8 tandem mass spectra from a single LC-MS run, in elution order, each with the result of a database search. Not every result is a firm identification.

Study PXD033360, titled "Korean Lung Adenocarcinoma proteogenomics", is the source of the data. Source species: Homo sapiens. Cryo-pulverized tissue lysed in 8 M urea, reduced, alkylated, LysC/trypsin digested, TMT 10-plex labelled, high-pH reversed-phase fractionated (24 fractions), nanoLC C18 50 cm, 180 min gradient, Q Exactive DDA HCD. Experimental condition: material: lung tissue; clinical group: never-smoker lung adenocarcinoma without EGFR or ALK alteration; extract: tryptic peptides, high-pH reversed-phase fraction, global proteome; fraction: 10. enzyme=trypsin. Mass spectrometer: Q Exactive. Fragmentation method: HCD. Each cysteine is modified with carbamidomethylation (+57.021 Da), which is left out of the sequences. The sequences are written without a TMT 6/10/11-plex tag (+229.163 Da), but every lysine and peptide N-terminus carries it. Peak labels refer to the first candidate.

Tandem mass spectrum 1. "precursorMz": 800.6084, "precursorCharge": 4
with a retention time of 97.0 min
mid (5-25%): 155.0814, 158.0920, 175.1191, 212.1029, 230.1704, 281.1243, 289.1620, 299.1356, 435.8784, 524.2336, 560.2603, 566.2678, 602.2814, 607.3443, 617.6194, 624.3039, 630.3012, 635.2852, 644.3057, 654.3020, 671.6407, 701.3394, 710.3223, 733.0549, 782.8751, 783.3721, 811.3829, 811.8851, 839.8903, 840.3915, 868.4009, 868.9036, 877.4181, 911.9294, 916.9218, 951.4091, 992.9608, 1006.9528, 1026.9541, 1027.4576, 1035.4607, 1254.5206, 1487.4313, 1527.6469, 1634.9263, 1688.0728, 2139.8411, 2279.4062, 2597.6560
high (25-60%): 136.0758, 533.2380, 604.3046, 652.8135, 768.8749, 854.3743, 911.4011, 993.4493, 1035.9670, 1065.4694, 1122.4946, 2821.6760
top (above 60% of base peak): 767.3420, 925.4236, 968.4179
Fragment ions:
mz,ion
136.0758,immonium Y
158.0920,y1-NH3+
175.1191,y1+
212.1029,internal GGP
230.1704,whole tag
289.1620,y3+
299.1356,internal PGGS
524.2336,y13-H2O++
533.2380,y13++
566.2678,y6+
635.2852,y7-H2O+
710.3223,y8+
767.3420,y9+
854.3743,y10+
911.4011,y11+
968.4179,y12+
1065.4694,y13+
1122.4946,y14+
Peptide call: SGNFGGSRNM[+15.9949]GGPYGGGNYGPGGSGGSGGYGGR selected as M+2
Confidence in the match: leaning
Alternatives: SGNFGGSRNMGGP[+15.9949]YGGGNYGPGGSGGSGGYGGR selected as M+2 (doubtful)
The site of the modification is ambiguous.

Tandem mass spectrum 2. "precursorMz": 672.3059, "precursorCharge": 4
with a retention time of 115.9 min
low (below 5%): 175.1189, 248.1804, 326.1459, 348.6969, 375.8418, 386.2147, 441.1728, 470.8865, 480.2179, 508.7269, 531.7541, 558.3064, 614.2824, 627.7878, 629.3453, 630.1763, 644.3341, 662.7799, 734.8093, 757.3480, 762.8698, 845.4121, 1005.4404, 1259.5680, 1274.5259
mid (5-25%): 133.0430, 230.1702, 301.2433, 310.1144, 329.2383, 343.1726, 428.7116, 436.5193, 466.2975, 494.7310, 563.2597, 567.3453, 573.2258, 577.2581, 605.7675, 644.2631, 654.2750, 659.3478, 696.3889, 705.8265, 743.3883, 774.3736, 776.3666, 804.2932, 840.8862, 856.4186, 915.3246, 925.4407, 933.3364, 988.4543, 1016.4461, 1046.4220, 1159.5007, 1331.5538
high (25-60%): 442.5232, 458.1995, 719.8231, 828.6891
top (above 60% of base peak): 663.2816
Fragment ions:
mz,ion
133.0430,immonium C(cam)
230.1702,whole tag
301.2433,a1+
310.1144,internal HGD
329.2383,b1+
343.1726,internal DRA
348.6969,b4++
428.7116,b5++
442.5232,b9+++
458.1995,internal ADDR
466.2975,b2+
480.2179,b10+++
508.7269,b6++
567.3453,b3+
577.2581,b7++
605.7675,b8++
654.2750,b9-H2O++
663.2816,b9++
696.3889,b4+
719.8231,b10++
757.3480,y7-H2O+
776.3666,b11++
828.6891,b19+++
840.8862,b12++
856.4186,b5+
988.4543,a6+
1016.4461,b6+
Peptide call: VHTECCHGDLLECADDRADLA
Confidence in the match: fairly confident

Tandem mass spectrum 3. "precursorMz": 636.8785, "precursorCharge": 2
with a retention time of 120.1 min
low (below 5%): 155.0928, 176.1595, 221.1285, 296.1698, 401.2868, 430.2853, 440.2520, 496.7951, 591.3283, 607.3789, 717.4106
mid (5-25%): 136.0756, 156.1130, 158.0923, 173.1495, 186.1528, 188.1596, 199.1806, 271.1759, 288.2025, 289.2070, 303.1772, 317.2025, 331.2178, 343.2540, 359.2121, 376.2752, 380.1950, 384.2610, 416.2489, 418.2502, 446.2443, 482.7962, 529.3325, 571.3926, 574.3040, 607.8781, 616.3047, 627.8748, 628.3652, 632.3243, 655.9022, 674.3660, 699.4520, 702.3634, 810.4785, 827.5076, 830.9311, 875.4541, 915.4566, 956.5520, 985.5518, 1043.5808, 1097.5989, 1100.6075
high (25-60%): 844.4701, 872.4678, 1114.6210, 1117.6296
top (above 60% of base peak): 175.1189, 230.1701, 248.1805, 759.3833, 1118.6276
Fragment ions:
mz,ion
158.0923,y1-NH3+
175.1189,y1+
230.1701,whole tag
271.1759,y2-NH3+
288.2025,y2+
289.2070,a1+
317.2025,b1+
384.2610,y3-NH3+
401.2868,y3+
418.2502,a2+
446.2443,b2+
571.3926,y5+
574.3040,b3+
627.8748,precursor-H2O++
628.3652,precursor-NH3++
674.3660,a4+
699.4520,y6+
702.3634,b4+
759.3833,b5+
810.4785,y7-NH3+
827.5076,y7+
844.4701,a6+
872.4678,b6+
956.5520,y8+
985.5518,b7+
Peptide call: SEQQGLLLR
Confidence in the match: confident

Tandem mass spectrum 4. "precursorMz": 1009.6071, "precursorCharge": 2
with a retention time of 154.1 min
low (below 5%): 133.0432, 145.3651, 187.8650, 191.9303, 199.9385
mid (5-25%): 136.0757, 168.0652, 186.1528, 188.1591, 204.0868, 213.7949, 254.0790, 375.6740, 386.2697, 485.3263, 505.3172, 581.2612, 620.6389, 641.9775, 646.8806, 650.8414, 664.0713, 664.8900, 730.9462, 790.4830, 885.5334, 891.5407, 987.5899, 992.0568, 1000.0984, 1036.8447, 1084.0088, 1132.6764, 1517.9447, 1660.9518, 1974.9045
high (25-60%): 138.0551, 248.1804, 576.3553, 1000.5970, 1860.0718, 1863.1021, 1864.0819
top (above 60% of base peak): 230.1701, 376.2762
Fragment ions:
mz,ion
230.1701,whole tag
376.2762,y1+
386.2697,b1+
505.3172,y2+
576.3553,y3+
664.8900,b10++
790.4830,y5+
885.5334,b6+
891.5407,y6+
987.5899,y7-NH3+
1000.0984,precursor-H2O++
1000.5970,precursor-NH3++
1132.6764,y8+
Peptide call: RGLSIEQLTTLAEK selected as M+1
Confidence in the match: confident

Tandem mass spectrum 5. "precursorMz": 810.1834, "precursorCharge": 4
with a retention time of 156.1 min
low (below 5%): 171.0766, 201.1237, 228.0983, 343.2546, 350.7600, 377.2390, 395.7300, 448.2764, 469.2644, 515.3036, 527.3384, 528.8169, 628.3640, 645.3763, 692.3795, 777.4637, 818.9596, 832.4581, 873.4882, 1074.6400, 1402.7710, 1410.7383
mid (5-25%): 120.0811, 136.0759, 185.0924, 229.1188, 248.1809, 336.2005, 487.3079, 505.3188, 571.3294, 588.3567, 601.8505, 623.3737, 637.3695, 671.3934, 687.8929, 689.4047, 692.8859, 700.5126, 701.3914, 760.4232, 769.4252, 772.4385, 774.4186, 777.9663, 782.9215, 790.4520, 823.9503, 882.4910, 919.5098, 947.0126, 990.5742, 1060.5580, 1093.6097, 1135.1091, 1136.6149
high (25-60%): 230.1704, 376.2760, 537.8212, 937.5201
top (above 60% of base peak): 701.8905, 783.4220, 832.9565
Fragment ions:
mz,ion
120.0811,immonium F
136.0759,immonium Y
201.1237,internal VE-CO
229.1188,internal VE
230.1704,whole tag
343.2546,b1+
350.7600,b2++
376.2760,y1+
487.3079,y2-H2O+
505.3188,y2+
528.8169,b5-H2O++
537.8212,b5++
588.3567,y3-CH4SO+
601.8505,b7++
628.3640,b8-H2O++
637.3695,b8++
689.4047,y4-CH4SO+
692.8859,b9-H2O++
700.5126,b2+
701.8905,b9++
774.4186,b10-H2O++
783.4220,b10++
790.4520,y5-CH4SO+
823.9503,b11-H2O++
832.9565,b11++
873.4882,b12-H2O++
882.4910,b12++
937.5201,y6-CH4SO+
947.0126,b13++
1060.5580,b16-H2O++
1074.6400,b5+
1093.6097,y8-CH4SO+
1402.7710,b9+
1410.7383,y11-CH4SO+
Peptide call: IKW[+15.9949]GDAGAEYVVESTGVFTTM[+15.9949]EK
Confidence in the match: tentative

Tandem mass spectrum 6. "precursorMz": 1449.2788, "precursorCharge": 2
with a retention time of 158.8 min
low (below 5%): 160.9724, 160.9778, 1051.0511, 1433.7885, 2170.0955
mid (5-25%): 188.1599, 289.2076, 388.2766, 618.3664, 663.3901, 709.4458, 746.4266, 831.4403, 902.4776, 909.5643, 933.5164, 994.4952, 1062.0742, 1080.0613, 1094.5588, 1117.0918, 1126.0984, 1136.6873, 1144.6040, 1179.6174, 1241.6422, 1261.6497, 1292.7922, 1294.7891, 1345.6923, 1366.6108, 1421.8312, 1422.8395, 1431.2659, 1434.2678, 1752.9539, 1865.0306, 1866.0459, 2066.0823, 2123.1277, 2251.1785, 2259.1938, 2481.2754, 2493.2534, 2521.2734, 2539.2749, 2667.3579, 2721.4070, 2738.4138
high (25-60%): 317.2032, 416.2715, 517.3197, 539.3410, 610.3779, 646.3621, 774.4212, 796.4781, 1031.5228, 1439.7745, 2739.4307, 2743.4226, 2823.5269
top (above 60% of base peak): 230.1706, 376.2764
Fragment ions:
mz,ion
230.1706,whole tag
289.2076,a1+
317.2032,b1+
376.2764,y1+
388.2766,a2+
416.2715,b2+
517.3197,b3+
539.3410,y2+
610.3779,y3+
618.3664,a4+
646.3621,b4+
709.4458,y4+
746.4266,a5+
774.4212,b5+
796.4781,y5+
831.4403,b6+
902.4776,b7+
909.5643,y6+
933.5164,y14++
994.4952,b16++
1031.5228,b8+
1062.0742,y17++
1094.5588,b18++
1117.0918,y18-H2O++
1126.0984,y18++
1136.6873,y8+
1144.6040,b9+
1179.6174,b20++
1292.7922,y9+
1421.8312,y10+
1422.8395,y10+ M+1
1439.7745,precursor-H2O++
1752.9539,y13+
2066.0823,y16+
2123.1277,y17+
2170.0955,b18-H2O+
2251.1785,y18+
2481.2754,y20+
2521.2734,b21+
Peptide call: SVTEQGAELSN[+0.9840]EERNLLSVAYK selected as M+1
Confidence in the match: fairly confident

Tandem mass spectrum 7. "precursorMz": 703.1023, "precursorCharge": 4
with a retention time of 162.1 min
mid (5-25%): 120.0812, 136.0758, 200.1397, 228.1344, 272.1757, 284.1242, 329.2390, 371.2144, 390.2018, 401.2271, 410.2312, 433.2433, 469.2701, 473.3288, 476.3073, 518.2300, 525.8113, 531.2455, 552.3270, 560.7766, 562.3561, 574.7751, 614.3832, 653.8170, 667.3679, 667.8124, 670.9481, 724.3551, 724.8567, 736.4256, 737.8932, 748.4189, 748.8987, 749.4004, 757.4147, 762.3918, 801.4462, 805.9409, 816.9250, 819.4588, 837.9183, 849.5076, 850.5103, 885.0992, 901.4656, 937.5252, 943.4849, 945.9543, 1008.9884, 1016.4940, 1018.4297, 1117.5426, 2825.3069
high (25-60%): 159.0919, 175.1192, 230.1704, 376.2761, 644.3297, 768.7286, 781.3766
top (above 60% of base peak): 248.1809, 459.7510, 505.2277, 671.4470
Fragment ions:
mz,ion
159.0919,immonium W
175.1192,y1+
200.1397,internal NL-CO
228.1344,internal NL
230.1704,whole tag
371.2144,y3-NH3+
390.2018,b1+
459.7510,y8++
505.2277,b2+
518.2300,b6++
531.2455,y4-NH3+
574.7751,b7++
644.3297,y5-NH3+
667.8124,b8++
724.3551,b9++
724.8567,b9++ M+1
737.8932,y13++
757.4147,y6-NH3+
768.7286,y19+++
781.3766,b10++
837.9183,b11++
901.4656,y8-NH3+
945.9543,b13++
1016.4940,y9-NH3+
1018.4297,b6-NH3+
1117.5426,y10-NH3+
Peptide call: CDMRENLWLNLTDGSILCGRR selected as M+1
Confidence in the match: confident

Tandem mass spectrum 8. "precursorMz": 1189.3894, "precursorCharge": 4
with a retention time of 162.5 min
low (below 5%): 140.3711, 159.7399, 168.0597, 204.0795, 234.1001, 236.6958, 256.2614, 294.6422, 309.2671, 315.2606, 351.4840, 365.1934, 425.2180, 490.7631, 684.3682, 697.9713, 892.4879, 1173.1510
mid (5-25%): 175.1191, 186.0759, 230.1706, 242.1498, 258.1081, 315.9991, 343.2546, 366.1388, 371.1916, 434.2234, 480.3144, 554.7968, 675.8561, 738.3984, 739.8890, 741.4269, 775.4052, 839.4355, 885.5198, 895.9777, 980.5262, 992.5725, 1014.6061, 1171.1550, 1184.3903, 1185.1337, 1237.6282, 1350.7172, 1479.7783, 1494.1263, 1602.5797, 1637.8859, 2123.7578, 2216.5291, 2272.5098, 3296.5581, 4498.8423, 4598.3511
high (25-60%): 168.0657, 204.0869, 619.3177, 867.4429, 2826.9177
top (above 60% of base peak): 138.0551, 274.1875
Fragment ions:
mz,ion
175.1191,y1+
230.1706,whole tag
242.1498,internal IQ
258.1081,internal QE
274.1875,y2+
315.2606,a1+
343.2546,b1+
365.1934,internal QHV
371.1916,internal EIQ
425.2180,b5-H2O++
434.2234,b5++
480.3144,b2+
490.7631,b6++
554.7968,b7++
619.3177,b8++
675.8561,b9++
738.3984,b4+
739.8890,b10++
775.4052,b11++
839.4355,b12++
867.4429,b5+
885.5198,y14++
895.9777,b13++
980.5262,b6+
992.5725,y16++
1014.6061,y9+
1171.1550,y19++
1184.3903,precursor-H2O++++
1237.6282,b8+
1350.7172,b9+
1637.8859,y27++
Peptide call: LHEEEIQELQAQIQEQHVQ[+0.9840]IDVDVSKPDLTAALRDVR selected as M+2
Confidence in the match: tentative
Alternatives: LHEEEIQELQAQIQEQHVQIDVDVSKPDLTAALRDVR selected as M+3 (doubtful); LHEEEIQELQAQIQ[+0.9840]EQHVQIDVDVSKPDLTAALRDVR selected as M+2 (doubtful); LHEEEIQELQAQIQEQ[+0.9840]HVQIDVDVSKPDLTAALRDVR selected as M+2 (doubtful)
The 1 Da shift has two readings: isotope or deamidation.